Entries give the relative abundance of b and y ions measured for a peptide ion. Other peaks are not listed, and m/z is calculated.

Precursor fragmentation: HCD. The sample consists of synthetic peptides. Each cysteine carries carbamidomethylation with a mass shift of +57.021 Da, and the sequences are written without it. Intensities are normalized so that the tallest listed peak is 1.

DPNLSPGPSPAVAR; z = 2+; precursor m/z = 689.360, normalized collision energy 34
175.119  0.063 = y1
213.087  0.117 = b2
246.156  0.028 = y2
327.130  0.342 = b3
345.224  0.009 = y3
349.203  0.027 = y7 2+
377.714  0.005 = y8 2+
416.262  0.006 = y4
426.240  0.079 = y9 2+
440.214  0.160 = b4
469.756  0.028 = y10 2+
513.314  0.058 = y5
527.246  0.137 = b5
600.346  0.013 = y6
631.846  0.005 = y13 2+
697.399  0.076 = y7
754.421  0.102 = y8
851.473  1.000 = y9
938.505  0.365 = y10
1051.589  0.052 = y11
1165.632  0.018 = y12

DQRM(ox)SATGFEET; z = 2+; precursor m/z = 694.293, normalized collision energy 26
120.066  0.328 = y1
244.093  0.126 = b2
249.108  0.373 = y2
378.151  0.265 = y3
400.194  0.122 = b3
403.677  0.027 = b7 2+
432.187  0.173 = b8 2+
505.722  0.607 = b9 2+
525.219  0.069 = y4
547.229  0.180 = b4
570.243  1.000 = b10 2+
582.241  0.098 = y5
634.261  0.131 = b5
634.764  0.620 = b11 2+
683.288  0.202 = y6
705.298  0.737 = b6
754.325  0.036 = y7
806.346  0.795 = b7
863.368  0.584 = b8
1010.436  0.990 = b9
1139.479  0.909 = b10
1144.494  0.079 = y10
1268.521  0.079 = b11

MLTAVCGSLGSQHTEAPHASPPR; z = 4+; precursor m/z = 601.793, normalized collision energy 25
245.132  0.245 = b2
346.180  0.075 = b3
369.224  0.015 = y3
381.206  0.025 = y7 2+
416.725  0.052 = y8 2+
417.217  0.077 = b4
472.232  0.014 = y13 3+
516.285  0.025 = b5
527.294  0.020 = y5
528.934  0.016 = y15 3+
531.770  0.044 = y10 2+
557.945  0.018 = y16 3+
576.952  0.259 = y17 3+
600.299  0.059 = y11 2+
630.295  1.000 = y18 3+
663.318  0.585 = y19 3+
664.329  0.021 = y12 2+
686.997  0.370 = y20 3+
707.845  0.056 = y13 2+
720.680  0.908 = y21 3+
736.355  0.155 = y14 2+
758.375  0.110 = y22 3+
792.898  0.067 = y15 2+
836.414  0.074 = y16 2+
864.924  0.264 = y17 2+
944.940  0.287 = y18 2+

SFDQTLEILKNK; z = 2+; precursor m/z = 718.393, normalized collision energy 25
147.113  0.158 = y1
235.108  0.440 = b2
261.156  0.573 = y2
350.135  0.291 = b3
389.251  0.479 = y3
478.193  0.186 = b4
502.335  0.401 = y4
543.830  0.450 = y9 2+
579.241  0.212 = b5
601.343  1.000 = y10 2+
615.419  0.346 = y5
674.877  0.254 = y11 2+
692.325  0.102 = b6
744.461  0.530 = y6
821.368  0.211 = b7
857.545  0.504 = y7
934.452  0.174 = b8
958.593  0.595 = y8
1047.536  0.147 = b9
1086.652  0.187 = y9
1175.631  0.039 = b10
1201.679  0.554 = y10
1289.674  0.106 = b11

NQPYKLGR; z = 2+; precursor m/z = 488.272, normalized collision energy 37
175.119  0.082 = y1
232.140  0.067 = y2
237.163  0.005 = y4 2+
243.109  0.105 = b2
318.695  0.018 = y5 2+
340.162  0.014 = b3
345.224  0.128 = y3
367.221  0.159 = y6 2+
473.319  0.161 = y4
636.383  0.183 = y5
733.436  1.000 = y6

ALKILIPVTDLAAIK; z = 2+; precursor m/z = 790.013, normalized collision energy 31
147.113  0.023 = y1
185.128  0.027 = b2
260.197  0.023 = y2
313.223  0.120 = b3
331.234  0.026 = y3
402.271  0.034 = y4
426.307  0.423 = b4
515.355  0.054 = y5
539.392  0.350 = b5
630.382  0.021 = y6
652.476  0.334 = b6
697.953  0.060 = y13 2+
731.430  0.024 = y7
830.498  0.016 = y8
848.597  0.007 = b8
927.551  1.000 = y9
1040.635  0.294 = y10
1064.671  0.020 = b10
1153.719  0.353 = y11
1248.793  0.012 = b12
1266.803  0.166 = y12
1319.830  0.016 = b13
1394.898  0.015 = y13

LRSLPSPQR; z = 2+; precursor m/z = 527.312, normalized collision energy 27
175.119  1.000 = y1
270.192  0.224 = b2
292.661  0.050 = y5 2+
357.224  0.146 = b3
400.230  0.080 = y3
470.309  0.215 = b4
470.770  0.070 = y8 2+
584.315  0.576 = y5
654.393  0.445 = b6
697.399  0.164 = y6
784.431  0.693 = y7
879.505  0.536 = b8

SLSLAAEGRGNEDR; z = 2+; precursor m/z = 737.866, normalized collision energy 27
175.119  1.000 = y1
201.123  0.148 = b2
288.155  0.127 = b3
290.146  0.845 = y2
401.239  0.042 = b4
402.191  0.342 = y7 2+
590.253  0.152 = y5
594.292  0.049 = y11 2+
637.808  0.115 = y12 2+
672.356  0.054 = b7
803.375  0.159 = y7
885.479  0.095 = b9
1185.586  0.583 = b12
1300.613  0.807 = b13

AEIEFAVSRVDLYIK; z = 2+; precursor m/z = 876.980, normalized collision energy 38
147.113  0.561 = y1
201.087  0.954 = b2
260.197  0.398 = y2
314.171  0.309 = b3
423.260  0.130 = y3
443.214  0.176 = b4
536.344  0.122 = y4
590.282  0.059 = b5
651.371  0.035 = y5
655.877  0.032 = y11 2+
661.319  0.072 = b6
750.440  0.022 = y6
760.388  0.042 = b7
776.940  0.016 = y13 2+
906.541  0.036 = y7
993.573  0.189 = y8
1003.521  0.087 = b9
1092.641  0.215 = y9
1102.589  0.035 = b10
1163.678  0.376 = y10
1217.616  1.000 = b11
1310.747  0.371 = y11
1330.700  0.359 = b12
1439.789  0.290 = y12
1493.763  0.324 = b13
1552.873  0.078 = y13
1606.848  0.041 = b14

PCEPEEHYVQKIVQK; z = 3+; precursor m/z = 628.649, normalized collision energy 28
147.113  0.387 = y1
244.166  0.026 = y4 2+
258.091  0.690 = b2
275.171  0.258 = y2
374.240  0.248 = y3
387.133  0.708 = b3
421.777  0.025 = y7 2+
440.169  0.651 = b7 2+
484.186  0.024 = b4
487.324  0.123 = y4
503.308  0.114 = y8 2+
521.700  0.427 = b8 2+
571.235  0.152 = b9 2+
571.838  0.145 = y9 2+
613.229  0.146 = b5
615.419  0.135 = y5
635.264  0.180 = b10 2+
636.359  0.245 = y10 2+
699.311  0.128 = b11 2+
700.880  0.028 = y11 2+
742.271  0.306 = b6
743.477  0.280 = y6
749.407  1.000 = y12 2+
755.853  0.174 = b12 2+
813.928  0.353 = y13 2+
842.546  0.379 = y7
869.417  0.085 = b14 2+
879.330  0.168 = b7
893.943  0.710 = y14 2+
1005.609  0.229 = y8
1042.393  0.050 = b8
1141.462  0.040 = b9
1142.668  0.060 = y9
1269.521  0.044 = b10

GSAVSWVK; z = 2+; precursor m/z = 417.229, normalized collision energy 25
145.061  0.287 = b2
147.113  0.117 = y1
216.098  0.137 = b3
246.181  0.115 = y2
260.150  0.002 = y4 2+
309.684  0.040 = y5 2+
315.166  0.046 = b4
345.203  0.067 = y6 2+
388.719  0.044 = y7 2+
402.198  0.008 = b5
432.261  0.098 = y3
519.293  1.000 = y4
588.278  0.005 = b6
618.361  0.774 = y5
687.346  0.003 = b7
689.398  0.821 = y6
776.430  0.006 = y7

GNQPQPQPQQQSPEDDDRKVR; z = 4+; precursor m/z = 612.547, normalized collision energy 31
172.072  0.137 = b2
175.119  0.062 = y1
279.695  0.021 = y4 2+
300.130  0.303 = b3
337.209  0.083 = y5 2+
377.191  0.037 = y9 3+
394.722  0.029 = y6 2+
397.183  0.068 = b4
406.202  0.027 = y10 3+
452.236  0.062 = y7 2+
525.242  0.190 = b5
558.383  0.034 = y4
565.283  0.325 = y9 2+
566.612  0.719 = y14 3+
608.799  0.353 = y10 2+
609.298  0.219 = y15 3+
622.294  0.052 = b6
641.649  0.454 = y16 3+
672.829  0.234 = y11 2+
716.686  0.213 = y18 3+
725.333  0.032 = b19 3+
736.858  0.395 = y12 2+
750.353  0.124 = b7
788.437  0.038 = y6
800.887  0.076 = y13 2+
849.414  1.000 = y14 2+
961.969  0.504 = y16 2+

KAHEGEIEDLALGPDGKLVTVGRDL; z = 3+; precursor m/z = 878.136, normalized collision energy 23
132.102  0.138 = y1
337.198  0.380 = b3
460.251  0.376 = y4
466.241  0.511 = b4
500.811  0.196 = y9 2+
529.322  0.627 = y10 2+
561.775  0.277 = b10 2+
597.293  0.647 = b11 2+
635.362  0.671 = y12 2+
652.305  0.155 = b6
653.836  0.480 = b12 2+
660.367  0.488 = y6
663.872  1.000 = y13 2+
682.346  0.579 = b13 2+
720.414  0.365 = y14 2+
755.933  0.251 = y15 2+
759.436  0.366 = y7
880.944  0.345 = b17 2+
937.486  0.279 = b18 2+
987.021  0.541 = b19 2+
1009.458  0.274 = b9
1084.084  0.675 = y21 2+
1122.543  0.185 = b10
1193.580  0.328 = b11
1217.135  0.181 = y23 2+
1252.653  0.224 = y24 2+
1306.664  0.333 = b12
1326.738  0.376 = y13